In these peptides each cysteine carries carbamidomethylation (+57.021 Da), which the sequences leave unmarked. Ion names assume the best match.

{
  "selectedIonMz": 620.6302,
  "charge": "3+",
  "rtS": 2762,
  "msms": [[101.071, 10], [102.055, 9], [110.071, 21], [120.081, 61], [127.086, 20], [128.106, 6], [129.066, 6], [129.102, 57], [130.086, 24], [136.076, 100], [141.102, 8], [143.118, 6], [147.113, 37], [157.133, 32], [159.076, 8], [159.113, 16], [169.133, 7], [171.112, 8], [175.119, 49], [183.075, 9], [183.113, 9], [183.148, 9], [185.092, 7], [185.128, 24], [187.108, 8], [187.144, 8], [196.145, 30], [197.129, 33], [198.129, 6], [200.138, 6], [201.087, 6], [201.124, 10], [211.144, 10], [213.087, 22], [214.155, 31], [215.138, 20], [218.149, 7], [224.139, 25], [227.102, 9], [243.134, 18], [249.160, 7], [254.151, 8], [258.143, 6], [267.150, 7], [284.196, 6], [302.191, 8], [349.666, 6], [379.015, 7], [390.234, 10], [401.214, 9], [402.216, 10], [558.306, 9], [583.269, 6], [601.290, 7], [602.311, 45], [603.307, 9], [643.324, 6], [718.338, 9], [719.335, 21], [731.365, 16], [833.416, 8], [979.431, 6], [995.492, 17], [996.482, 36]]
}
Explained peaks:
147.113	y1 +K
218.149	y2 +A
390.234	y4 +TA
602.311	y6 +PD
731.365	y7 +E
185.128	b2 +IA
601.290	b6
129.102	y1-H2O
130.086	y1-NH3
200.138	y2-H2O
201.124	y2-NH3
187.108	y4-NH3 2+
254.151	b3-H2O
583.269	b6-H2O
157.133	a2
258.143	int. ASV
102.055	imm(E)
First choice: IASVDDPLASCEPDTAAK
Conf.: 90%
Other contenders: -
Mods: only the fixed ones
Elemental formula: C77H126N20O31S
Monoisotopic mass: 1858.8619 Da
Intensity explained: 29%
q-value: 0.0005
Source protein: carbonic anhydrase (PHATRDRAFT_44526, B7FUE7)
Protein positions: 444-461
Organism: Phaeodactylum tricornutum
Residues whose order the peaks leave open: I1-A2, S3-D6, P7-C11, P13-D14, T15-A16

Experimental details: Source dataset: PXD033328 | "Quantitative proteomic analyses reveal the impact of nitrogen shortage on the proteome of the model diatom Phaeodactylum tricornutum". The biological source of the sample is Phaeodactylum tricornutum. Conditions of this sample: strain: Pt1 CCMP2561; material: cells; time: 7 days. Protein digestion was performed with trypsin. Instrument: Q Exactive HF (fragmentation by HCD).